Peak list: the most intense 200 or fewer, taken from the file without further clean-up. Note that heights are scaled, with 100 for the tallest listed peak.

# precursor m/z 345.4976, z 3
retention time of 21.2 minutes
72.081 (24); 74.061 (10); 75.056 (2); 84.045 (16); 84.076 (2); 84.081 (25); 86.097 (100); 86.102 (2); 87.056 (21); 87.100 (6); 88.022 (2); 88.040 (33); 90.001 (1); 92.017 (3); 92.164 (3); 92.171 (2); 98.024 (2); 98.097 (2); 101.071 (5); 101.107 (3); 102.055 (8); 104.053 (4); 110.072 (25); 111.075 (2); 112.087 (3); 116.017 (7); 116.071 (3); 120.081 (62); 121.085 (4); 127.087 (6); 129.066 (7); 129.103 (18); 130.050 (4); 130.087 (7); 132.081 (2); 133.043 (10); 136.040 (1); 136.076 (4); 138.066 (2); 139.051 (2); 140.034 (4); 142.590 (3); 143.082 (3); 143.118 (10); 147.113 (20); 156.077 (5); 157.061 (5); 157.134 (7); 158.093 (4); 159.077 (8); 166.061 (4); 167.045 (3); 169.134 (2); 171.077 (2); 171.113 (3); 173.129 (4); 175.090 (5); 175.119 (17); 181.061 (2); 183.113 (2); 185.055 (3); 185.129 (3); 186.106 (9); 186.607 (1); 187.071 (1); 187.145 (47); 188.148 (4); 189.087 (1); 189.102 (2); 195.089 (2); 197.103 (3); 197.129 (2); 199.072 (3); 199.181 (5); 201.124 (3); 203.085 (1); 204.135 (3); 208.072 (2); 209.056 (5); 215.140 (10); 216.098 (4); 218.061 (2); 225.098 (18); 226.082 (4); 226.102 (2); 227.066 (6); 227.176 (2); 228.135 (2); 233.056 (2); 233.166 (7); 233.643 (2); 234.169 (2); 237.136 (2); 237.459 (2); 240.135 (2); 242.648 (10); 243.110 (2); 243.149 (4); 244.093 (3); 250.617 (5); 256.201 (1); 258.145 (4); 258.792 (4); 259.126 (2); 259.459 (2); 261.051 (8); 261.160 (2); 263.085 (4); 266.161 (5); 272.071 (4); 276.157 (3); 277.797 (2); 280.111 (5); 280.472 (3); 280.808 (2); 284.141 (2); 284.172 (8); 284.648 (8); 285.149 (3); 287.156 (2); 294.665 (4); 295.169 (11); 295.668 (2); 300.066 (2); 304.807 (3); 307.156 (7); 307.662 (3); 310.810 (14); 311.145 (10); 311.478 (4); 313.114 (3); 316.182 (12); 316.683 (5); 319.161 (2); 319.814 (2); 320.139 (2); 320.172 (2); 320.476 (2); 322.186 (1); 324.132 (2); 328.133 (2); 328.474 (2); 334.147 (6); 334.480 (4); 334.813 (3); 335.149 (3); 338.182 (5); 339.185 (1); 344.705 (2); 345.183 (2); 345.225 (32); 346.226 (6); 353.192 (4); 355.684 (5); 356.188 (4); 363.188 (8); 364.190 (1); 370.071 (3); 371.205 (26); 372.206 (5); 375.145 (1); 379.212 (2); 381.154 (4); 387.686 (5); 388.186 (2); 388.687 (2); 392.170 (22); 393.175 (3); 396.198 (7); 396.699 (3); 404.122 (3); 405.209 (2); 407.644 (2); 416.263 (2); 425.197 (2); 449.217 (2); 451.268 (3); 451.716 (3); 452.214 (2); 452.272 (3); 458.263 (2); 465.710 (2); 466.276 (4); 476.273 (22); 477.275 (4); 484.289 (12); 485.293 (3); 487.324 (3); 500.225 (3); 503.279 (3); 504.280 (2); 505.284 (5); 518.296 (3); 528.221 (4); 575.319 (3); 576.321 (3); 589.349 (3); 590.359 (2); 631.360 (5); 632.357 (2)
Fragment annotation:
147.11,y1 +K
74.06,y1(2+)
284.17,y2 +H
142.59,y2(2+)
371.21,y3 +S
186.11,y3(2+)
484.29,y4 +L
242.65,y4(2+)
631.36,y5 +F
316.18,y5(2+)
396.20,y6(2+) +C(cam)
244.09,b2 +NE
404.12,b3 +C(cam)
129.10,y1-H2O
130.09,y1-NH3
266.16,y2-H2O
353.19,y3-H2O
466.28,y4-H2O
233.64,y4-H2O(2+)
387.69,y6-NH3(2+)
451.72,y7-H2O(2+)
226.08,b2-H2O
227.07,b2-NH3
87.06,a1
216.10,a2
320.17,int. LSH-H2O
338.18,int. LSH
84.05,immonium E-H2O
84.08,immonium K-NH3
86.10,immonium L/I
101.11,immonium K
102.06,immonium E
110.07,immonium H
120.08,immonium F
133.04,immonium C(cam)
87.10,immonium L/I+i
111.08,immonium H+i
121.09,immonium F+i
186.61,y3(2+)+i
243.15,y4(2+)+i
316.68,y5(2+)+i
339.19,int. LSH+i
372.21,y3+i
388.19,y6-NH3(2+)+i
388.69,y6-NH3(2+)+2i
396.70,y6(2+)+i
452.21,y7-H2O(2+)+i
485.29,y4+i
Proposed peptide: NEC(cam)FLSHK
Estimated confidence: confident
Molecular formula: C44H67N13O14S; Monoisotopic mass: 1033.4651 Da; Error: +5.6 ppm; Matched intensity: 42%; Cleavages seen: 6 of 7; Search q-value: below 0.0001; Source protein: Albumin (ALB, P02769)

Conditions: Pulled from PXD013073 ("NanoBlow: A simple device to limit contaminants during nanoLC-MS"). Source organism: Mus musculus. Sample details: material: brain tryptic digest; dose: 100 ng peptide injected. The protease here was trypsin. Instrument and fragmentation method: Q Exactive, HCD.